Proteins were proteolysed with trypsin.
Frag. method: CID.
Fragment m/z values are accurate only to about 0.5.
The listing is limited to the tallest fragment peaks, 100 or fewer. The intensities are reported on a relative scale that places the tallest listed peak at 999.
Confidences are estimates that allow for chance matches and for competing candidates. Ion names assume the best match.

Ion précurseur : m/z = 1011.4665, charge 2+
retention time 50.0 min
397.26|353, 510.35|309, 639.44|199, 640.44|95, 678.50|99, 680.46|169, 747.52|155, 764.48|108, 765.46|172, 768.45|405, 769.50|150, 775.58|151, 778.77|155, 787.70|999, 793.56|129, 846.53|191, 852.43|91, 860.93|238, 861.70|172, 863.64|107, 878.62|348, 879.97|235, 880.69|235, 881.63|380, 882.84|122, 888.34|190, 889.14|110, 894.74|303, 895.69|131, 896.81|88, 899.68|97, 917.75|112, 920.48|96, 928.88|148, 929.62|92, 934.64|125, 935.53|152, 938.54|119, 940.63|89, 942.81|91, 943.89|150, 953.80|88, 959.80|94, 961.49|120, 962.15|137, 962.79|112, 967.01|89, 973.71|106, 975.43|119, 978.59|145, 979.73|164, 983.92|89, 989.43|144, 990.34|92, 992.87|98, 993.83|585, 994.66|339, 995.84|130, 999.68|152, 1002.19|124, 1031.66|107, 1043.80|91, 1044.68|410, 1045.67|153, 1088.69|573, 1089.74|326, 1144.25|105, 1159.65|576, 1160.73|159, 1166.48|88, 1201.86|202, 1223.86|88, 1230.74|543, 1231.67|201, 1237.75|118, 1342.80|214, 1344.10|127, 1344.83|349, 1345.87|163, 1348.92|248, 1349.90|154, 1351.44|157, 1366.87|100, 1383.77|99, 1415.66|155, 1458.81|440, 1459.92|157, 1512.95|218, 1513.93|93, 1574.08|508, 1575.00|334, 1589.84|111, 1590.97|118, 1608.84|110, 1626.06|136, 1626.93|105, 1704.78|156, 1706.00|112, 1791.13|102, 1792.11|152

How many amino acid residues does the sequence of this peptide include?
The peptide is 17 residues long.

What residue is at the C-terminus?
Lysine (K)

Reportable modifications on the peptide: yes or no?
No, none to report.

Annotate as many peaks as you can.
397.26: y3
510.35: y4
639.44: y5
640.44: y5 iso1
678.50: b6
764.48: a7
768.45: y6
769.50: y6 iso1
846.53: b8-17
863.64: b8 or y7-18
881.63: y7
961.49: b9-17
962.15: y16^2
978.59: b9
1044.68: y8
1045.67: y8 iso1
1159.65: y9
1160.73: y9 iso1
1230.74: y10
1231.67: y10 iso1
1344.83: y11
1345.87: y11 iso1
1383.77: b12
1458.81: y12
1459.92: y12 iso1
1589.84: y13
1590.97: y13 iso1
1608.84: b14-17
1704.78: y14

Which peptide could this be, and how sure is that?
- VFADMNNADYLEEIYSK, 0.99

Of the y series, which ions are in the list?
y3, y4, y5, y6, y7, y8, y9, y10, y11, y12, y13, y14 and y16.

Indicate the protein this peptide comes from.
Putative NAD(P)H nitroreductase YdgI (ydgI, P96707), residues 84 to 100.

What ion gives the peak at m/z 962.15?
You are looking at y16^2 at m/z 962.15, which corresponds to the last 16 residues (FADMNNADYLEEIYSK), charge 2+.